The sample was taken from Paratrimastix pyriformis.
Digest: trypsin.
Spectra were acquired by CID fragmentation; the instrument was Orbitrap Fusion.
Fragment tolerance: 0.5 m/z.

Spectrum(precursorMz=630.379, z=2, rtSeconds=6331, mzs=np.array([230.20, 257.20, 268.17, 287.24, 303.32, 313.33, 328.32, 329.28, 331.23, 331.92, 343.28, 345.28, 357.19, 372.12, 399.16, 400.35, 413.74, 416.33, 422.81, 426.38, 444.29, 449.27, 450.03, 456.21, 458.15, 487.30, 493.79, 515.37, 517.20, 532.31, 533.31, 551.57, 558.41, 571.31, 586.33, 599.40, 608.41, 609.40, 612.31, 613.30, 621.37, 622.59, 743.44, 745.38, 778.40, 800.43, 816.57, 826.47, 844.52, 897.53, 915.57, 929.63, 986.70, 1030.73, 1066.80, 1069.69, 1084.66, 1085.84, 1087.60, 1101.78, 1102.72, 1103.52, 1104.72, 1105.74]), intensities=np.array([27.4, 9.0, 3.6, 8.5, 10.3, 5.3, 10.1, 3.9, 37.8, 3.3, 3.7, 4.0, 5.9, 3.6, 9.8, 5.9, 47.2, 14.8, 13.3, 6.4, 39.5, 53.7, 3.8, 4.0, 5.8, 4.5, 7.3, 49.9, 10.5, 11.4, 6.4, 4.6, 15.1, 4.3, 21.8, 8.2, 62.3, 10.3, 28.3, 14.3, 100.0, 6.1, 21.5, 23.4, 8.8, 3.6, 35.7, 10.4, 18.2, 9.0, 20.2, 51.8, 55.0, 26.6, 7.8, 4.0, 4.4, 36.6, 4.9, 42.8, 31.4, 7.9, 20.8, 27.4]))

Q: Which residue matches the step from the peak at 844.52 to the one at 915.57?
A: The gap is 71.05, which matches alanine (A), residue mass 71.04.

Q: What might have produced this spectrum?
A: [TMT6plex]-TLADLTAAVR, 99%

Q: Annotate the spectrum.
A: 257.20 = y2-NH3, 303.32 = a1, 328.32 = y3-NH3, 331.23 = b1, 345.28 = y3, 416.33 = y4 or a2, 426.38 = b2-H2O, 444.29 = b2, 487.30 = a3, 515.37 = b3, 517.20 = y5, 612.31 = b4-H2O or y6-H2O, 621.37 = precursor-H2O(2+), 743.44 = b5, 745.38 = y7, 816.57 = y8, 826.47 = b6-H2O, 844.52 = b6, 897.53 = b7-H2O, 915.57 = b7, 929.63 = y9, 986.70 = b8

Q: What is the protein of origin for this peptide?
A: Phosphoenolpyruvate synthase (PAPYR_4885, A0ABQ8UKY7), residues 816 to 825; the same sequence is also encoded elsewhere (other genes: 1).

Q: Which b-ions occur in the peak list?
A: b1, b2, b3, b5, b6, b7 and b8.

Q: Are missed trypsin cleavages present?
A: No.

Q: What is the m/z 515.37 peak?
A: That's b3 at m/z 515.37, in other words the first 3 residues (TLA), charge 1+.